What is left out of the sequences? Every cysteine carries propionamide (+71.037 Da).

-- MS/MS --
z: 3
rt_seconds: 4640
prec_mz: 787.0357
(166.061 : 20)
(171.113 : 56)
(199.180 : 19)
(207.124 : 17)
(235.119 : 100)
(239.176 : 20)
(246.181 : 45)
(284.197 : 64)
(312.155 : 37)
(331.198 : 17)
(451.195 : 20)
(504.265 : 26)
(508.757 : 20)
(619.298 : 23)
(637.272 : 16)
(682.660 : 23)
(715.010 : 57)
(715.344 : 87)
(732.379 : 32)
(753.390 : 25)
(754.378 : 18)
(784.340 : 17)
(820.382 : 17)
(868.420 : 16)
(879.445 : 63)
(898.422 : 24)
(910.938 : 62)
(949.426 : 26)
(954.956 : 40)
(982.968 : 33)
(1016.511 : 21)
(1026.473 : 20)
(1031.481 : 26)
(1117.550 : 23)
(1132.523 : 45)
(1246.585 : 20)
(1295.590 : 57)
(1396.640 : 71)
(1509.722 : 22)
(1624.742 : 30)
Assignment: TDPHLCDFLETHFLDEEVK - 0.99
Modifications: only the fixed ones | Calculated mass: 2358.0838 Da | Precursor mass error: +0.6 ppm | Matched intensity: 41% | Bonds covered: 12 of 18 | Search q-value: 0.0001 | Protein's organism: Homo sapiens | Stretches of unproven order: T1-D2, C6-L9, V18-K19
Peak assignments: 246.181 -> y2 | 451.195 -> b4 | 504.265 -> y4 | 508.757 -> y8(2+) | 619.298 -> y5 | 637.272 -> int PHLCD | 682.660 -> y16(3+) | 715.010 -> y17(3+) | 715.344 -> y6-NH3 | 732.379 -> y6 | 784.340 -> int PHLCDF | 879.445 -> y7 | 898.422 -> y14(2+) | 954.956 -> y15(2+) | 1016.511 -> y8 | 1117.550 -> y9 | 1246.585 -> y10

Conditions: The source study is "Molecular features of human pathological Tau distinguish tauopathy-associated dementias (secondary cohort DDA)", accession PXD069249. The specimen is from Homo sapiens. The sample: material: brain tissue, Brodmann area 39; extract: sarkosyl-insoluble fraction; clinical group: progressive supranuclear palsy. The peptides result from digestion with trypsin. MS2 spectra: HCD, acquired on Q Exactive HF.